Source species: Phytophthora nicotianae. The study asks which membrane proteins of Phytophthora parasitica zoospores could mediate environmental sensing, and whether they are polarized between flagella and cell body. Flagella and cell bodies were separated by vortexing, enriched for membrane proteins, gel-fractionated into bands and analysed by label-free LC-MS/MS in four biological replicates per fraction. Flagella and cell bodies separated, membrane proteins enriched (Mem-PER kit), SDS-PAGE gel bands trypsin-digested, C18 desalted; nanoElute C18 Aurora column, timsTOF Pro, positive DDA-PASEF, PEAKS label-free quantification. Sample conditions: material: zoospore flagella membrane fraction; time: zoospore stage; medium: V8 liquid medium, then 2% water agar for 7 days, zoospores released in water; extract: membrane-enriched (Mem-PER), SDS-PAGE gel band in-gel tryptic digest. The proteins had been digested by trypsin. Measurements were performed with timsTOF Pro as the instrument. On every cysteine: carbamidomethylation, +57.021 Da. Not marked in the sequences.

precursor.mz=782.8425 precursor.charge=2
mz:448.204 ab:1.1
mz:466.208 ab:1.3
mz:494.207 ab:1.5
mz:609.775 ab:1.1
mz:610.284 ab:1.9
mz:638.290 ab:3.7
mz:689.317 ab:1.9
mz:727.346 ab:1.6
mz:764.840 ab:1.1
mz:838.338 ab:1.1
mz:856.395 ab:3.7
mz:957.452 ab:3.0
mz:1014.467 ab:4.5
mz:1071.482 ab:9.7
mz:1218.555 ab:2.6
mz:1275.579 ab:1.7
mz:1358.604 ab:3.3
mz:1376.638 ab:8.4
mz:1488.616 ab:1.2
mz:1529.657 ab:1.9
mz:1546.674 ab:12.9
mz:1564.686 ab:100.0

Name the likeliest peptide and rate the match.
GMTGFGGTEADQHTR 99%

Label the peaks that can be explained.
727.35 = y6, 856.40 = y7, 957.45 = y8, 1014.47 = y9, 1071.48 = y10, 1218.56 = y11, 609.78 = y11++, 1275.58 = y12, 638.29 = y12++, 1376.64 = y13, 494.21 = b5, 838.34 = b9, 1358.60 = y13-H2O, 1564.69 = prec